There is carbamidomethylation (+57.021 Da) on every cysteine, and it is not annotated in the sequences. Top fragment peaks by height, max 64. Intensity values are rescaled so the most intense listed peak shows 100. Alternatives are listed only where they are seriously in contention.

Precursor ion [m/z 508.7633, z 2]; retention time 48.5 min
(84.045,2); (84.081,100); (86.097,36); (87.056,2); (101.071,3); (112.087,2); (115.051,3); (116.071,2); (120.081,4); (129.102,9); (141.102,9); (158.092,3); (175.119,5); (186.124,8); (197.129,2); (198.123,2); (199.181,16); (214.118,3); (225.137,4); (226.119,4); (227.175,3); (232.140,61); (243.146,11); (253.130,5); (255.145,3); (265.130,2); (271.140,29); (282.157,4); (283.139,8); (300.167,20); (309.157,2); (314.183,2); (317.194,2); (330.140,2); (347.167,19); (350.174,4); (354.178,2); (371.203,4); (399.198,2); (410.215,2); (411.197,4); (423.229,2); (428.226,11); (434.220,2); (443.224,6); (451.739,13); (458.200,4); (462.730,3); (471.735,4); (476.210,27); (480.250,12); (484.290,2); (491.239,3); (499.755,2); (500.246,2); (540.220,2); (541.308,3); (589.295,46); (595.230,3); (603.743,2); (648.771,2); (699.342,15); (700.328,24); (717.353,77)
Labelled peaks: 84.045 E-H2O immonium, 86.097 L/I immonium, 101.071 Q immonium, 112.087 R-NH3 immonium, 158.092 y1-NH3, 175.119 y1, 232.140 y2, 282.157 b2-H2O, 283.139 b2-NH3, 300.167 b2, 330.140 y3-NH3, 347.167 y3, 350.174 y6-H2O++, 371.203 internal K(+114.04)Q, 410.215 b3-H2O, 411.197 b3-NH3, 428.226 b3, 458.200 y4-H2O, 471.735 y7-NH3++, 476.210 y4, 480.250 y7++, 484.290 internal K(+114.04)QL, 499.755 p-H2O++, 500.246 p-NH3++, 541.308 b4, 589.295 y5, 699.342 y6-H2O, 700.328 y6-NH3, 717.353 y6
Plausible peptides:
1) GK(+114.04)QLEDGR, probability 90%
Calculated monoisotopic mass: 1015.5047 Da
Error: +7.2 ppm
Intensity explained: 60%
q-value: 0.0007
Observed mass: 1015.512 Da
Peptide ends: one end was not made by the enzyme
Residues whose order the peaks leave open: none

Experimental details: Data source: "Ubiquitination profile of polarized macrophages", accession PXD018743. Biological source: Mus musculus. Conditions of this sample: material: macrophages; treatment: vehicle (PBS); extract: K-ε-GG ubiquitin remnant peptide enrichment. Digestion: trypsin. For these measurements the instrument was Q Exactive and fragmentation was done by HCD.